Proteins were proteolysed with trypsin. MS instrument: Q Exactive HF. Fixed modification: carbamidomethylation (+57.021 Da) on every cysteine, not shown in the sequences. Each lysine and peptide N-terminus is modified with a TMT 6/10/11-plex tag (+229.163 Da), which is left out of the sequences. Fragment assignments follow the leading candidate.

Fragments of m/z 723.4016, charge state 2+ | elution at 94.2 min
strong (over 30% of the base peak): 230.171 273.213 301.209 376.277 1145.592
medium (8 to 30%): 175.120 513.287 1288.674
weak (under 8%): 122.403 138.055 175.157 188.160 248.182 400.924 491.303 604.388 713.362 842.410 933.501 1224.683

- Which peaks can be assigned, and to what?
  376.277 → y(1) +K
491.303 → y(2) +D
604.388 → y(3) +L
1145.592 → y(8)
301.209 → b(1) +A
513.287 → b(3) +PD
713.362 → b(5) +AE
842.410 → b(6) +E
273.213 → a(1)
230.171 → whole tag

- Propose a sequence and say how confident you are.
  APDAEELDK
Match confidence: confident, 99%
Next best: none close